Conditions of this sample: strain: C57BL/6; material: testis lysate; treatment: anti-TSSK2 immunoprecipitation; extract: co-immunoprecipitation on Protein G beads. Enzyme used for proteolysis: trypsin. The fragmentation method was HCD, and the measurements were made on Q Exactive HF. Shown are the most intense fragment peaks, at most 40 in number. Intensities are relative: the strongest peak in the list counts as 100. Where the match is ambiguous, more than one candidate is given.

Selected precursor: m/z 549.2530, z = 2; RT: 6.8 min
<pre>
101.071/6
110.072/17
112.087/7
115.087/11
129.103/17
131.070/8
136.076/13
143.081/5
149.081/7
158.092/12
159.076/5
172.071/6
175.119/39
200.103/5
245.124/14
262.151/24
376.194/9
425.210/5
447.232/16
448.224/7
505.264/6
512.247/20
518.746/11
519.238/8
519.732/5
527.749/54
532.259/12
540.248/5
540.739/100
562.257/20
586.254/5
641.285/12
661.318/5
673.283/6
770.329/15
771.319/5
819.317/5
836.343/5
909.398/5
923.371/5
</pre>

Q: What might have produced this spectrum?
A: (+43.01)-QREESYSR
Confidence: 0.85
Competing matches: anything else - 0.15

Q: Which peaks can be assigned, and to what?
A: [(175.12, "y1"), (262.15, "y2"), (425.21, "y3"), (512.25, "y4"), (641.29, "y5"), (770.33, "y6"), (172.07, "b1"), (586.25, "b4"), (673.28, "b5"), (836.34, "b6"), (923.37, "b7"), (158.09, "y1-NH3"), (245.12, "y2-NH3"), (909.40, "y7-NH3"), (819.32, "b6-NH3"), (540.25, "precursor-H2O++"), (540.74, "precursor-NH3++"), (101.07, "imm(Q)"), (112.09, "imm(R-NH3)"), (136.08, "imm(Y)")]

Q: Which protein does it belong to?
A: Splicing factor, proline- and glutamine-rich (Sfpq, Q8VIJ6), residues 584 to 591.